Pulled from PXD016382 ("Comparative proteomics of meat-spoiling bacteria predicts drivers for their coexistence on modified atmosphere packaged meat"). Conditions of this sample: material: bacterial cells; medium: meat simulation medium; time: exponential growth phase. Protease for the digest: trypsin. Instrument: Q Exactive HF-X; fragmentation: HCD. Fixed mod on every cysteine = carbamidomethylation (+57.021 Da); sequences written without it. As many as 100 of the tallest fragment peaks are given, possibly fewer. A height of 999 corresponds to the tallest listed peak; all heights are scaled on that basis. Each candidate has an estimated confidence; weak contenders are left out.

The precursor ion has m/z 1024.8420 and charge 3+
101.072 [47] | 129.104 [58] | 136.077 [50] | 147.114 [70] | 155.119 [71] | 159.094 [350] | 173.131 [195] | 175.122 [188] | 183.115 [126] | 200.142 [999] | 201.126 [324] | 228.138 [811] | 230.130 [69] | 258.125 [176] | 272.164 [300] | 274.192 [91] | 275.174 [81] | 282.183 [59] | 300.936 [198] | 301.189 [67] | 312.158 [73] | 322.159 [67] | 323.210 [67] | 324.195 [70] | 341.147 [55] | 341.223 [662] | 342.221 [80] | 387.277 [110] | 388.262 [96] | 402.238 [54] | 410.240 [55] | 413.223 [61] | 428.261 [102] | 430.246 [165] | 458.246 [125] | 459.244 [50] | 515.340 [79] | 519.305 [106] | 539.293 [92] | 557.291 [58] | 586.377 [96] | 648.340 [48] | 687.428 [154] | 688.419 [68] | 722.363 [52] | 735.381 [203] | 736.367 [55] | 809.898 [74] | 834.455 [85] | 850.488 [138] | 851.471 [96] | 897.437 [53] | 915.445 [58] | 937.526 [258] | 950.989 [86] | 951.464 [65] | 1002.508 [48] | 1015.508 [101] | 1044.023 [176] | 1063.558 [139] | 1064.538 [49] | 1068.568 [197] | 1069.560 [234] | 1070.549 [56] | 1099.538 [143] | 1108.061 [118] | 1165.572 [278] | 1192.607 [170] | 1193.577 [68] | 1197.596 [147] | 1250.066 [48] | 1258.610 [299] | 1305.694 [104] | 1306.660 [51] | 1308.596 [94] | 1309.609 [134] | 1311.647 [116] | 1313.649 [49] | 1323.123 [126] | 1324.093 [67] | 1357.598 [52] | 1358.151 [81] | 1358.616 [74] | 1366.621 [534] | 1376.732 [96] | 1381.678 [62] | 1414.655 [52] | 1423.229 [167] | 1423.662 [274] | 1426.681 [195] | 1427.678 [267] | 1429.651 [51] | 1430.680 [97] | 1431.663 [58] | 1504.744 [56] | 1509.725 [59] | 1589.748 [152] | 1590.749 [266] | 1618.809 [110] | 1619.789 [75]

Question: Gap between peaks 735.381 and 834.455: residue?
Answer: Taking the difference yields 99.074, in agreement with valine (V), residue mass 99.068.

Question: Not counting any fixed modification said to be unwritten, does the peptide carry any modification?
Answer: No reportable modification.

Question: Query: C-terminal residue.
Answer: That is lysine (K).

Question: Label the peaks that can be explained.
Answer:
ion	m/z
Q immonium	101.072
y1-18	129.104
y1	147.114
W immonium	159.094
a2	200.142
b2	228.138
y2	275.174
b3-18	323.210
b3-17	324.195
b3	341.223
y3	388.262
b4-18	410.240
b4	428.261
y4	519.305
b5-18	539.293
b5	557.291
y5	648.340
y6	735.381
y7	834.455
y17^2	950.989
y18^2	1015.508
y19^2	1044.023
y9	1063.558
y20-17^2	1099.538
y20^2	1108.061
y21^2	1165.572
y10	1192.607
y22^2	1258.610
y11	1305.694
y23^2	1323.123
y24-17^2	1358.151
y24^2	1366.621
y12	1376.732
y25-17^2	1414.655
b13	1431.663

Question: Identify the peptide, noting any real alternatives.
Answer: NLLSEWDQGEATSHQAIETQVSEMLQK
Assignment confidence: secure, 99%
Another precursor seems to contribute: TVAWYDNEMSYTAQLVR (2+, m/z 1024.00): y1 175.122, b2 201.126, b3 272.164, y2 274.192, y3 387.277, b4 458.246, y4 515.340, y5 586.377, y6 687.428, y7 850.488, y8 937.526, y9 1068.568, y11 1311.647, y12 1426.681, y13 1589.748